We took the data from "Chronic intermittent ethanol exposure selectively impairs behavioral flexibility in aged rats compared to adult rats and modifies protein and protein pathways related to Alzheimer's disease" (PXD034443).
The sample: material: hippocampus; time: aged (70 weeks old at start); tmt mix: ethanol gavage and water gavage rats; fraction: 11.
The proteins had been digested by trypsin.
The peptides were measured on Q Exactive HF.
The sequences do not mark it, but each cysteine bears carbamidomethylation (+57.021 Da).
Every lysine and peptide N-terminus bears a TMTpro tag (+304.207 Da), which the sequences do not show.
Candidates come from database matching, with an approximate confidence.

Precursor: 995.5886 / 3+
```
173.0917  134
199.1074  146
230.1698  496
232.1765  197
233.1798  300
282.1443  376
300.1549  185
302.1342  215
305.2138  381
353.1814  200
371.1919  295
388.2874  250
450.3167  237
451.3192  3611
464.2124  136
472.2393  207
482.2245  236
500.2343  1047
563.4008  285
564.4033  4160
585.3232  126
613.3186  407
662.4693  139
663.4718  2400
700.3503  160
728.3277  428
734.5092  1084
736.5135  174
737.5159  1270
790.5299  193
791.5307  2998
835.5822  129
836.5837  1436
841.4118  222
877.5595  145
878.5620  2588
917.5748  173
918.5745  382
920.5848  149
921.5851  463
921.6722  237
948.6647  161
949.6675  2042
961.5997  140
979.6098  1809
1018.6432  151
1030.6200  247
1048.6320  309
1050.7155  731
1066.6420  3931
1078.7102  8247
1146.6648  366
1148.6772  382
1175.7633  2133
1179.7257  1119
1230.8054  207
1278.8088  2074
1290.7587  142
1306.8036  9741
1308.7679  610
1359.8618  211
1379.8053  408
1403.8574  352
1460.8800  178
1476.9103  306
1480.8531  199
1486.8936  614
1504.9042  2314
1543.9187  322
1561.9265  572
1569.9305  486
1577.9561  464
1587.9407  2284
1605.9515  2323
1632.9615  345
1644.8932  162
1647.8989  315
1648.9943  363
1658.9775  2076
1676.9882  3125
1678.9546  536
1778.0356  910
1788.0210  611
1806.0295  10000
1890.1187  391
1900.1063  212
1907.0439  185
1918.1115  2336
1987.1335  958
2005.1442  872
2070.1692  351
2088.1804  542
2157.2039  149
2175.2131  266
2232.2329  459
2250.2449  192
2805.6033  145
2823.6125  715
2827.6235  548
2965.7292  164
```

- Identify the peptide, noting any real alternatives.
  KVLEPMPTTAEISTSGAVLK
Match confidence: very strong

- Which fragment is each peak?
  451.3192 → y1
564.4033 → y2
663.4718 → y3
734.5092 → y4
791.5307 → y5
878.5620 → y6
979.6098 → y7
1066.6420 → y8
1179.7257 → y9
1308.7679 → y10
1379.8053 → y11
1480.8531 → y12
1678.9546 → y14
1907.0439 → y16
737.5159 → b1
836.5837 → b2
949.6675 → b3
1078.7102 → b4
1175.7633 → b5
1306.8036 → b6
1403.8574 → b7
1504.9042 → b8
1605.9515 → b9
1676.9882 → b10
1806.0295 → b11
961.5997 → y7-H2O
1048.6320 → y8-H2O
1290.7587 → y10-H2O
1486.8936 → b8-H2O
1587.9407 → b9-H2O
1658.9775 → b10-H2O
1788.0210 → b11-H2O
921.6722 → a3
1050.7155 → a4
1278.8088 → a6
1476.9103 → a8
1577.9561 → a9
1648.9943 → a10
1778.0356 → a11
173.0917 → internal TA
199.1074 → internal PT
282.1443 → internal PTT-H2O
300.1549 → internal PTT
302.1342 → internal TAE
371.1919 → internal PTTA
500.2343 → internal PTTAE
613.3186 → internal PTTAEI
305.2138 → whole tag

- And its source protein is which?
  Contactin-1 (Cntn1, Q63198), residues 277 to 296.